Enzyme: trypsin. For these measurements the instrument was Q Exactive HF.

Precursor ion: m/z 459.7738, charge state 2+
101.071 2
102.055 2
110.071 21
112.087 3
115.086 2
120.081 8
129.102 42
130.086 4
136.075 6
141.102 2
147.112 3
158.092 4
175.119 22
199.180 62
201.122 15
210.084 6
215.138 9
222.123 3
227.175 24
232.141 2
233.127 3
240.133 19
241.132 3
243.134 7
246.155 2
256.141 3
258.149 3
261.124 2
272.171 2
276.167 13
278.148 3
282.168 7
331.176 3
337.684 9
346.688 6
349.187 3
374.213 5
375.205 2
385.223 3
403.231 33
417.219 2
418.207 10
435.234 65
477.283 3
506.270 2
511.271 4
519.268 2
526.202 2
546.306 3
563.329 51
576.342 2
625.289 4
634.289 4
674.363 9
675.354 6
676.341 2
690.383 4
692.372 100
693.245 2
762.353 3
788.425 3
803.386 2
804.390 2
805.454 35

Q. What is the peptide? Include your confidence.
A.
#1 ILEKPYR: probable, 95%

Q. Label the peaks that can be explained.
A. 102.055 = immonium E | 112.087 = immonium R-NH3 | 136.075 = immonium Y | 158.092 = y1-NH3 | 175.119 = y1 | 199.180 = a2 | 215.138 = int(LE-CO) | 227.175 = b2 | 233.127 = int(PY-CO) | 243.134 = int(LE) | 261.124 = int(PY) | 282.168 = y4²⁺ | 337.684 = y5-H2O²⁺ | 346.688 = y5²⁺ | 403.231 = y6²⁺ | 418.207 = y3-NH3 | 435.234 = y3 | 546.306 = y4-NH3 | 563.329 = y4 | 674.363 = y5-H2O | 692.372 = y5 | 788.425 = y6-NH3 | 805.454 = y6

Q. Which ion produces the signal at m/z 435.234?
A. At m/z 435.234 the ion is y3, which denotes the last 3 residues (PYR), charge 1+.